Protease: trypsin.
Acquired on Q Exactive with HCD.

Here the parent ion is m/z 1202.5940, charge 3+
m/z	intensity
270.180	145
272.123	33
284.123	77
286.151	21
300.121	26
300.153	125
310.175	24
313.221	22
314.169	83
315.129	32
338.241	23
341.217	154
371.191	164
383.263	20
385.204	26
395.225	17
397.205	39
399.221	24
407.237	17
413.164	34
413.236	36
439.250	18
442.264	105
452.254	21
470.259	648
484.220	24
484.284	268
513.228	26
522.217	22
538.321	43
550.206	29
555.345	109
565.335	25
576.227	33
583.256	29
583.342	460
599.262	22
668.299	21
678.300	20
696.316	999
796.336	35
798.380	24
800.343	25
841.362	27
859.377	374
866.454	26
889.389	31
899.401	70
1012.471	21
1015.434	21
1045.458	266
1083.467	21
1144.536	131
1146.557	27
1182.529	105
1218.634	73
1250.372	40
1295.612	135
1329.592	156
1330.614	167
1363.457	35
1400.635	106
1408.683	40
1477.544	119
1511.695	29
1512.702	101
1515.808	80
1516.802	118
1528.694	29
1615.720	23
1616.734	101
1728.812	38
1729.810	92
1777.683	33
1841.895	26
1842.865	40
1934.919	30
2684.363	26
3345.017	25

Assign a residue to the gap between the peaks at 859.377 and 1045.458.
The step is 186.081; tryptophan (W) has residue mass 186.079 and matches it.

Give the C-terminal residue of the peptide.
It is lysine (K).

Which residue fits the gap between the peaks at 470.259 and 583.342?
That is a gap of 113.083, so it matches leucine or isoleucine (L/I) (residue mass 113.084).

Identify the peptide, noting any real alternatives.
AVVAEIPADPANTESEAVILSQAGQVWYPDSSYK (prob. 99%)

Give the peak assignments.
270.18 [b3], 284.12 [internal-PAD], 286.15 [internal-VW], 300.15 [internal-VAE], 310.18 [y2], 313.22 [a4], 314.17 [internal-AEI], 341.22 [b4], 397.21 [y3], 399.22 [internal-VVAE], 413.24 [internal-VAEI], 442.26 [a5], 470.26 [b5], 513.23 [internal-PANTE], 555.35 [a6], 565.34 [b6-H2O], 583.34 [b6], 599.26 [y5], 678.30 [y6-H2O], 696.32 [y6], 841.36 [y7-H2O], 859.38 [y7], 866.45 [b9], 1045.46 [y8], 1144.54 [y9], 1329.59 [y11], 1400.64 [y12], 1528.69 [y13], 1615.72 [y14], 1728.81 [y15], 1841.90 [y16]

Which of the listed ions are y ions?
y2, y3, y5, y6, y7, y8, y9, y11, y12, y13, y14, y15 and y16.

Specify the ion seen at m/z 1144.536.
The annotation at m/z 1144.536 is y9, which stands for the last 9 residues (VWYPDSSYK), charge 1+.

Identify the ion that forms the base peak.
Ion y6 is the peak at m/z 696.316: the last 6 residues (PDSSYK), charge 1+.